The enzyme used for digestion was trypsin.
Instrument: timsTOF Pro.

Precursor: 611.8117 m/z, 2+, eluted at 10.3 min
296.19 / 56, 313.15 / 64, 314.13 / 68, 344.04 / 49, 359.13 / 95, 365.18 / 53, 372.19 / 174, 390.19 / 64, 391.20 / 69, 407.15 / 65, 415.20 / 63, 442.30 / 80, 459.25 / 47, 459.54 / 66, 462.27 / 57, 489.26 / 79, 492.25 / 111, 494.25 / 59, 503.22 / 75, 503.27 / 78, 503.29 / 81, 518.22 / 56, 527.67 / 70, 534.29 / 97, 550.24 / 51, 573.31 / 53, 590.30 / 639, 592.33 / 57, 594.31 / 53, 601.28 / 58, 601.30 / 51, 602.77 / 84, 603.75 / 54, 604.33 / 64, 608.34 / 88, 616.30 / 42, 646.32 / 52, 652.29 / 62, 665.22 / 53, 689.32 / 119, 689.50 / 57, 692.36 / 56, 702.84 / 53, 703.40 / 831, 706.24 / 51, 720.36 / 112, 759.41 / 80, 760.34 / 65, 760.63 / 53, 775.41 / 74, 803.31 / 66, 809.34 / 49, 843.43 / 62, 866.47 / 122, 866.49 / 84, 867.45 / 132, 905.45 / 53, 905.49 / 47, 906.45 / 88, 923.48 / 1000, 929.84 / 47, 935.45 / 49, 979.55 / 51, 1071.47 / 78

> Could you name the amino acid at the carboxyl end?
Lysine [K].

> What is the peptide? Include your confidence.
EGIGYLSLENK
Match confidence: confident, 99%

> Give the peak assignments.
{"372.19": "y3-H2O", "390.19": "y3", "503.29": "y4", "590.30": "y5", "692.36": "a7", "703.40": "y6", "720.36": "b7", "866.47": "y7", "905.49": "y8-H2O", "906.45": "y8-NH3", "923.48": "y8"}

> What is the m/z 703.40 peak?
mz=703.40; ion=y6; description=the last 6 residues (LSLENK), charge 1+

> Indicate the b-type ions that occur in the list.
b7.